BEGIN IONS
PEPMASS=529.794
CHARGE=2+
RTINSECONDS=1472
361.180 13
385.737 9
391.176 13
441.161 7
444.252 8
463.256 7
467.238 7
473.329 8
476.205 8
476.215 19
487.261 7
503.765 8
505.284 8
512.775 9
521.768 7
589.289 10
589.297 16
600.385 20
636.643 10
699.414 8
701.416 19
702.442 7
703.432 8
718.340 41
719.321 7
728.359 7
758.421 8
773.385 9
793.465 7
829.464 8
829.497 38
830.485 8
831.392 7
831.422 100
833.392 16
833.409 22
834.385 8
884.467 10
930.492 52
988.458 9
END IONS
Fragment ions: 361.180: y3 +GER, 476.215: y4 +D, 589.297: y5 +I, 718.340: y6 +E, 831.422: y7 +L, 930.492: y8 +V, 884.467: b8
Likeliest peptide: KVLEIDGER
Probability correct: 0.99
Lower-ranked matches: none in contention
PTMs: none
Elemental formula: C45H79N13O16
Monoisotopic mass: 1057.5768 Da
Intensity explained: 42%
Cleavages seen: 7 of 8
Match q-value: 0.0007
Protein match: Uncharacterized protein (NEF87_002058, A0ABY6HQJ0)
Taxon: Candidatus Lokiarchaeum
Precursor neutral mass: 1057.573 Da

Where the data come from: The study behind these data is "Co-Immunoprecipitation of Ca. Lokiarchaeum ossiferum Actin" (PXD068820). The sample was prepared from Candidatus Lokiarchaeum ossiferum. The sample: material: formaldehyde-crosslinked cell lysate; treatment: anti-Lokiactin antibody pull-down; extract: immunoprecipitation, on-bead digest. Digestion: trypsin. Instrument = timsTOF HT.